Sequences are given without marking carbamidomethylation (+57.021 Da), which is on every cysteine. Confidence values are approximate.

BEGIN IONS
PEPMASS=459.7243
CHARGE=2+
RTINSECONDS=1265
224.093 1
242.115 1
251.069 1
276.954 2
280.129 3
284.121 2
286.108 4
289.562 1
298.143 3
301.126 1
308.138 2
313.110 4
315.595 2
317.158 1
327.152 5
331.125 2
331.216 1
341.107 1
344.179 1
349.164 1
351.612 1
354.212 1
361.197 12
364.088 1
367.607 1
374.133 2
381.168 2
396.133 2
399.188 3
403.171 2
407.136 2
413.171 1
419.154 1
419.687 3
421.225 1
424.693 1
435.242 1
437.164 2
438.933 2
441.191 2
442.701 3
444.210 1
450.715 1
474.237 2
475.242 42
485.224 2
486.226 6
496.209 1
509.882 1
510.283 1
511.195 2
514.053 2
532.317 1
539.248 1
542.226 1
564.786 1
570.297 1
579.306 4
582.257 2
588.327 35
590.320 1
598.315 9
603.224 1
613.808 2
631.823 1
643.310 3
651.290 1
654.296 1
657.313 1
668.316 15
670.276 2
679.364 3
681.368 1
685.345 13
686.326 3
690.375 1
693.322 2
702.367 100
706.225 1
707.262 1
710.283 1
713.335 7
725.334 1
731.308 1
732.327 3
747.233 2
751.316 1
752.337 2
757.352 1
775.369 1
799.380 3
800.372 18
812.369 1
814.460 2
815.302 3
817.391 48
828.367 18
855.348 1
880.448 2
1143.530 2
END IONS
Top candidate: TDNINWR
Probability: 99%
Alternatives: none found
PTMs: none; Calculated mass: 917.4355 Da; Share of listed intensity explained: 58%; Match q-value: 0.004; Observed mass: 917.434 Da; Order not shown by the fragments: W6-R7
What each peak is: y2 (361.197) | y3 (475.242) | y4 (588.327) | y5 (702.367) | y6 (817.391) | b3 (331.125) | b4 (444.210) | y5-NH3 (685.345) | y6-H2O (799.380) | y6-NH3 (800.372) | b3-H2O (313.110) | precursor-H2O++ (450.715)

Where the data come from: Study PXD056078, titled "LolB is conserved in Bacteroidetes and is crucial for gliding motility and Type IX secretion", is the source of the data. The sample was sourced from Flavobacterium johnsoniae. Digestion enzyme: trypsin. Instrument for these spectra: timsTOF Pro.